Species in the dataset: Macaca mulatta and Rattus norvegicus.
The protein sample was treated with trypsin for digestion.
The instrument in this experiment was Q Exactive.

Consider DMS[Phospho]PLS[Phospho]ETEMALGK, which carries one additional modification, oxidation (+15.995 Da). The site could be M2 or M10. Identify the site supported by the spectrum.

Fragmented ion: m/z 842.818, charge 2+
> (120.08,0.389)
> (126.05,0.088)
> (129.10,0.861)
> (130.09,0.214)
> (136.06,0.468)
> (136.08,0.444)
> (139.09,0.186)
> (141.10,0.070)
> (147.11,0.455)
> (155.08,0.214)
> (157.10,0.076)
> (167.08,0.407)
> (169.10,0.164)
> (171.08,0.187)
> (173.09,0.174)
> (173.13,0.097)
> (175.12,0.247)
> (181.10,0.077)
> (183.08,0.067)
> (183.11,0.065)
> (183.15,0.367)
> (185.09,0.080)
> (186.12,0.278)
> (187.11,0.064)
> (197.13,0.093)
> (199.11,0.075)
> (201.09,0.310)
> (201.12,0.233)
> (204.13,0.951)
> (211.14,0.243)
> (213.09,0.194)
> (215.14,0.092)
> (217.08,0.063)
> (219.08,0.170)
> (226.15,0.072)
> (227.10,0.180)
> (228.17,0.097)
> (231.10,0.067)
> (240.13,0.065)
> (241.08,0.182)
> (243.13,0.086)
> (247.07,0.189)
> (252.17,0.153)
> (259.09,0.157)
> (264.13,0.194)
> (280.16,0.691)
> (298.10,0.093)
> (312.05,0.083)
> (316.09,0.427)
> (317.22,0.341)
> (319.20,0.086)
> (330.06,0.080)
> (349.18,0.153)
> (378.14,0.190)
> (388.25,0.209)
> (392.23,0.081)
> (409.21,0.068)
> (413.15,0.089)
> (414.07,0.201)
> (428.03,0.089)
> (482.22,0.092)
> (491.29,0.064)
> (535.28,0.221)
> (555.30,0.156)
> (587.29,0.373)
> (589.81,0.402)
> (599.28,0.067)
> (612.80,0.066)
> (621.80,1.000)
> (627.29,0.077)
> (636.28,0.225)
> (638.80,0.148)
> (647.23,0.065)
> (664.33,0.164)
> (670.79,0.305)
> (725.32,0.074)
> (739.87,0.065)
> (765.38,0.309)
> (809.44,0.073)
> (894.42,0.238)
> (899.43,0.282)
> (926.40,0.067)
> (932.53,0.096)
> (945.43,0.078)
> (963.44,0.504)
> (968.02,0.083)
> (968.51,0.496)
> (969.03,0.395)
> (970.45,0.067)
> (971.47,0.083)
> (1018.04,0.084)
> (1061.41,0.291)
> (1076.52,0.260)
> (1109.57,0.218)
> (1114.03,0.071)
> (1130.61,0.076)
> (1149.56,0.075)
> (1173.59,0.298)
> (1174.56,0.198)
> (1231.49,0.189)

The modification is assigned to M10: DMS[Phospho]PLS[Phospho]ETEM[Oxidation]ALGK. M10, not M2, is consistent with y7 at 765.38, y8 at 894.42 and y9 at 1061.41.

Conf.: 0.99
Fragment assignments: 147.11 -> y1 | 204.13 -> y2 | 317.22 -> y3 | 388.25 -> y4 | 535.28 -> y5 | 664.33 -> y6 | 765.38 -> y7 | 894.42 -> y8 | 1061.41 -> y9 | 636.28 -> y11++ | 247.07 -> b2 | 414.07 -> b3 | 129.10 -> y1-H2O | 130.09 -> y1-NH3 | 186.12 -> y2-H2O | 187.11 -> y2-NH3 | 963.44 -> y9-H3PO4 | 482.22 -> y9-H3PO4++ | 1076.52 -> y10-H3PO4 | 1173.59 -> y11-H3PO4 | 587.29 -> y11-H3PO4++ | 670.79 -> y12-H3PO4++ | 316.09 -> b3-H3PO4 | 413.15 -> b4-H3PO4 | 219.08 -> a2 | 378.14 -> internal S[Phospho]PL